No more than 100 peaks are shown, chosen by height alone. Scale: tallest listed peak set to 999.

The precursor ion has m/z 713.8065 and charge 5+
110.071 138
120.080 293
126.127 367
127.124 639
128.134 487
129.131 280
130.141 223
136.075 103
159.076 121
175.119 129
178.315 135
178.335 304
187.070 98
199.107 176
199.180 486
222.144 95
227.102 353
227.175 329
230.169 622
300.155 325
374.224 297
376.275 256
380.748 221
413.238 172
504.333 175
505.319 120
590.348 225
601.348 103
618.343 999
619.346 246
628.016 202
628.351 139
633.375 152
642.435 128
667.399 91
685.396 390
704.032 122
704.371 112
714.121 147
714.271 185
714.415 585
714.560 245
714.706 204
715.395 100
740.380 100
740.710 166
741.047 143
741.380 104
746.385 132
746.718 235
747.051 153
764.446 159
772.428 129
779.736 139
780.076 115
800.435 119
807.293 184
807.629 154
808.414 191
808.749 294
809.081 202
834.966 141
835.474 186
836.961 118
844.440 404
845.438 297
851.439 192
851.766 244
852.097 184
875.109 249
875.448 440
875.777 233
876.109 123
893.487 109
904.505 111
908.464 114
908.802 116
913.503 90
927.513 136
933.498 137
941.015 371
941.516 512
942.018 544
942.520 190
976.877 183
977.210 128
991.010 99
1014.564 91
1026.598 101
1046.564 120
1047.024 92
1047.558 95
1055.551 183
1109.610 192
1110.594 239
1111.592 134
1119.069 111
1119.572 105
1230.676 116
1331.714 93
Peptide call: DAIILIFANK(tmt)QDLPDAMK(tmt)PHEIQEK(tmt) (confident, 99%)
PTMs: a TMT 6/10/11-plex tag on K10, a TMT 6/10/11-plex tag on K18 and a TMT 6/10/11-plex tag on K25; Formula: C153[13C]12H269N36[15N]3O45S; Monoisotopic mass: 3563.9994 Da; Precursor mass error: -0.9 ppm; Bonds covered: 8 of 24; From protein: ADP-ribosylation factor 6 (ARF6, P62330); Protein positions: 114-138; Taxon: Homo sapiens; Precursor neutral mass: 3563.996 Da
Labelled peaks:
376.275  y1
505.319  y2
633.375  y3
1109.610  y7
941.015  y12(2+)
187.070  b2
300.155  b3
413.238  b4
1046.564  y14-NH3(2+)
1110.594  y15-NH3(2+)
159.076  a2
110.071  Imm-H
120.080  Imm-F
230.169  cleaved tag
126.127  reporter
127.124  reporter
128.134  reporter
129.131  reporter
130.141  reporter
941.516  y12(2+)+i
942.018  y12(2+)+2i
942.520  y12(2+)+3i

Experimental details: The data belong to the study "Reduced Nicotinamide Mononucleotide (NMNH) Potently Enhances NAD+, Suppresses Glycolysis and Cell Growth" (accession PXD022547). Species sampled: Homo sapiens. The sample: material: cultured cells. Enzyme used for proteolysis: trypsin. Instrument: Orbitrap Fusion Lumos (fragmentation by HCD).